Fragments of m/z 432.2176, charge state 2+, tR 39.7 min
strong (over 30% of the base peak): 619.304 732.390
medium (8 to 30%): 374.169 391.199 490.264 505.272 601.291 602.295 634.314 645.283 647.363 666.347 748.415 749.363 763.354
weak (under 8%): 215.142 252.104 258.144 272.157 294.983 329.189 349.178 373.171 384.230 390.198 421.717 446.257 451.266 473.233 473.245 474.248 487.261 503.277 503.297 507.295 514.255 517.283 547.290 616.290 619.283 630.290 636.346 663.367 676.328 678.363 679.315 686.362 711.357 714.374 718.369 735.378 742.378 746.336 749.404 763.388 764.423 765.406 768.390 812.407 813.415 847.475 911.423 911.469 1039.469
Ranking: {"MLEVSER": "high"}
Modified residues: none
Calculated monoisotopic mass: 862.4219 Da
Precursor mass error: -1.4 ppm
Share of listed intensity explained: 45%
Bond coverage: 4 of 6
Protein's organism: Schizosaccharomyces pombe
Neutral mass: 862.421 Da
Residues the ladder does not order: S5-R7
Peak labels: 374.169 -> b3 | 391.199 -> y3 | 473.233 -> y4-NH3 | 473.245 -> b4 | 490.264 -> y4 | 601.291 -> y5-H2O | 619.304 -> y5 | 714.374 -> y6-H2O | 732.390 -> y6

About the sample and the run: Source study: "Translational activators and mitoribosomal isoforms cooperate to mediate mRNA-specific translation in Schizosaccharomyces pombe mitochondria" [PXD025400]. Organism: Schizosaccharomyces pombe 927. The sample: material: mitochondria; extract: anti-cMyc immunoprecipitate. Proteolysis: trypsin. Instrument = timsTOF Pro.